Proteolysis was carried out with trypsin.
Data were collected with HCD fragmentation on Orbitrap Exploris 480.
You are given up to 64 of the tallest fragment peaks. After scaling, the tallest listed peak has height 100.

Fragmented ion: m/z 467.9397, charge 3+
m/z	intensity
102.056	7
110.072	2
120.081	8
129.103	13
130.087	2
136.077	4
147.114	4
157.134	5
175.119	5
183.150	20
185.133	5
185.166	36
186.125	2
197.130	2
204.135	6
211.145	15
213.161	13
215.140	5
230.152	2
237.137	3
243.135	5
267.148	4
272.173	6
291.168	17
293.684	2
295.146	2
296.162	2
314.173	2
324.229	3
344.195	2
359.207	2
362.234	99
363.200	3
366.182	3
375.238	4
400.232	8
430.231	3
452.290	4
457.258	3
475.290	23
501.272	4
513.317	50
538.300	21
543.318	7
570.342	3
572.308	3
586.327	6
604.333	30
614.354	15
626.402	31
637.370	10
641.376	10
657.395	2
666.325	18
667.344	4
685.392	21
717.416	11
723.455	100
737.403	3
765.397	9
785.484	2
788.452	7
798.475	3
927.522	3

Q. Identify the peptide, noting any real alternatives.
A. TKEALAALELASGK (prob. 99%)

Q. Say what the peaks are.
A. immonium E at 102.056, y1-18 at 129.103, y1-17 at 130.087, y1 at 147.114, y2-18 at 186.125, y2 at 204.135, b2 at 230.152, y3 at 291.168, int EAL-18 at 296.162, int EAL at 314.173, y4-18 at 344.195, b4 at 430.231, y5 at 475.290, b5 at 543.318, y6-18 at 586.327, y6 at 604.333, b6 at 614.354, a7 at 657.395, b7 at 685.392, y7 at 717.416, y8 at 788.452, b8 at 798.475, b9 at 927.522
Apparently also in the isolation window: HVGLSGDVVYTVR [z=3] - y1 at 175.119, b2 at 237.137, y3 at 375.238, y4 at 538.300, y5 at 637.370, b7 at 666.325, b8 at 765.397